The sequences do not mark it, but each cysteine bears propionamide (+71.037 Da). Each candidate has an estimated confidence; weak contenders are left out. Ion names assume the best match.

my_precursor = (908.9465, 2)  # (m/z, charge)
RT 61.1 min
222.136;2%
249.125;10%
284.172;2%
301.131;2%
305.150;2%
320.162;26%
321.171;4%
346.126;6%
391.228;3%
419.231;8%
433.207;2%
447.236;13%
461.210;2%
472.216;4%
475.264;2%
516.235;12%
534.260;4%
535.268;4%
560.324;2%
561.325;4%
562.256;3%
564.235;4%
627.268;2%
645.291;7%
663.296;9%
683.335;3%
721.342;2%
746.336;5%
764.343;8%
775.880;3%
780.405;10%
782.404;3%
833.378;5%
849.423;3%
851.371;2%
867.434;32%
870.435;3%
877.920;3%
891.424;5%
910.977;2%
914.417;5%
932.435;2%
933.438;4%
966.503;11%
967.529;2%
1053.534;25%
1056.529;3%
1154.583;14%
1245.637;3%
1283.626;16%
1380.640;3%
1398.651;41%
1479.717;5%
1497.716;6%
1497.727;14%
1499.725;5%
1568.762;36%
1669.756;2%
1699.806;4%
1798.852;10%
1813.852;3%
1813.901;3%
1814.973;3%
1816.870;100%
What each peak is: y2 284.17; y3 447.24; y4 560.32; y6 780.41; y7 867.43; y8 966.50; y9 1053.53; y10 1154.58; y11 1283.63; y12 1398.65; y13 1497.73; y14 1568.76; b2 249.13; b3 320.16; b4 419.23; b5 534.26; b6 663.30; b7 764.34; b8 851.37; y7-H2O 849.42; y12-H2O 1380.64; y13-H2O 1479.72; y14-H2O++ 775.88; b6-H2O 645.29; b7-H2O 746.34; b8-H2O 833.38; b9-H2O 932.44; precursor 1816.87; internal YH 301.13; internal DET 346.13; internal FAVD 433.21
What it could be:
1) TFAVDETSVSGYIYHK - 0.99
Bonds covered: 12 of 15 | Source protein: Regulator of nonsense transcripts 1 (UPF1, Q92900) | Organism: Homo sapiens | Neutral mass: 1815.878 Da | Order taken from the database: T1-F2, G11-Y12, H15-K16

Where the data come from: The sample was taken from Homo sapiens. Digestion of the proteins employed trypsin. The mass spectrometer was timsTOF Pro.